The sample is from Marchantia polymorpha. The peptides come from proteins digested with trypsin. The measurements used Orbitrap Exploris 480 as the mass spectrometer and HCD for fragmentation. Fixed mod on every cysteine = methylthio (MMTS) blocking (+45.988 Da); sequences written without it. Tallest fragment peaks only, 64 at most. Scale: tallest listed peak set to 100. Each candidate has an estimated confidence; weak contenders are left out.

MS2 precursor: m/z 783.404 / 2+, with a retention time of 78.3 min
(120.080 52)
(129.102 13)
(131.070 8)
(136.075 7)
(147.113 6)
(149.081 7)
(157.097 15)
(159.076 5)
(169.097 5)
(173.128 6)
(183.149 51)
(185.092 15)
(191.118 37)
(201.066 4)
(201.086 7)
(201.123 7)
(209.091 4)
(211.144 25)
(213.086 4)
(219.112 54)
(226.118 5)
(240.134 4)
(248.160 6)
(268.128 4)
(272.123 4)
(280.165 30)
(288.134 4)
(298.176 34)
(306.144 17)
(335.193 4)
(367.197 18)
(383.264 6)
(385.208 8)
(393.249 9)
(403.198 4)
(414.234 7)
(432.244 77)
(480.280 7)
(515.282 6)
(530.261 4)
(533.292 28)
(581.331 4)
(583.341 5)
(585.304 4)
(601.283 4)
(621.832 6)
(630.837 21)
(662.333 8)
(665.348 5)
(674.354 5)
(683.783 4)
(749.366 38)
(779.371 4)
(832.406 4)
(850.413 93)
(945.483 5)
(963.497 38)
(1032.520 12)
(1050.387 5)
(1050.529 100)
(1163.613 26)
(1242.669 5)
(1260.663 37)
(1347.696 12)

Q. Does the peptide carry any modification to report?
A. The answer is no.

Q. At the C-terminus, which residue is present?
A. That is lysine (K).

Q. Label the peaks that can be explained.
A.
- 147.11: y1
- 248.16: y2
- 335.19: y3
- 432.24: y4
- 533.29: y5
- 662.33: y6
- 749.37: y7
- 850.41: y8
- 963.50: y9
- 1050.53: y10
- 1163.61: y11
- 1260.66: y12
- 630.84: y12^2
- 1347.70: y13
- 674.35: y13^2
- 219.11: b2
- 306.14: b3
- 403.20: b4
- 129.10: y1-H2O
- 414.23: y4-H2O
- 515.28: y5-H2O
- 832.41: y8-H2O
- 945.48: y9-H2O
- 1032.52: y10-H2O
- 621.83: y12-H2O^2
- 665.35: y13-H2O^2
- 288.13: b3-H2O
- 585.30: b6-H2O
- 191.12: a2
- 157.10: internal-SP-CO
- 159.08: internal-AS
- 173.13: internal-LS-CO
- 183.15: internal-PL-CO
- 185.09: internal-SP
- 201.12: internal-LS
- 211.14: internal-PL
- 280.17: internal-SPL-H2O
- 298.18: internal-SPL
- 385.21: internal-SPLS
- 120.08: imm. F

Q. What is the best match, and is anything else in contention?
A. FASPLSITSETPSTK (confident)

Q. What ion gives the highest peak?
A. m/z 1050.529 is identified as y10, representing the last 10 residues (SITSETPSTK), charge 1+.

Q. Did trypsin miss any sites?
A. No missed sites.

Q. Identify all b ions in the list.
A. b2, b3 and b4.

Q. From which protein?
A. Uncharacterized protein (AXG93_1823s1020, A0A176VWK6), residues 1293 to 1307.